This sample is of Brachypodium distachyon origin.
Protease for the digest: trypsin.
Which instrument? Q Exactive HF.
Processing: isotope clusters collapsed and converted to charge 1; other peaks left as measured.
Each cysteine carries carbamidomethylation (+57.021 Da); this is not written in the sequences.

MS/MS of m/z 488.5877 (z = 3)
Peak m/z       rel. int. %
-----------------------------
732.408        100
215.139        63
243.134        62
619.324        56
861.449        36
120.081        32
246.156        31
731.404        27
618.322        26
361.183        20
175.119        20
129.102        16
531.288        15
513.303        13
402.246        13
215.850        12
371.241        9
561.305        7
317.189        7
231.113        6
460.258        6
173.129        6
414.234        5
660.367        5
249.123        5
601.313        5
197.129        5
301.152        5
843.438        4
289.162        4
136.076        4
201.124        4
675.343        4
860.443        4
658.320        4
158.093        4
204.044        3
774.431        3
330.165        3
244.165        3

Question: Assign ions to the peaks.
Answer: y1 (175.12), y2 (246.16), y3 (361.18), y5 (561.31), y6 (675.34), b3 (301.15), b4 (414.23), b5 (513.30), b6 (660.37), y1-17 (158.09), y6-17 (658.32), imm F (120.08)

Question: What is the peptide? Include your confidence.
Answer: DGKIVFENTVDAR - near certain

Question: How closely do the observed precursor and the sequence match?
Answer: With a calculated m/z of 488.5878, the error comes to -0.2 ppm.

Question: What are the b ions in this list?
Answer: b3, b4, b5 and b6.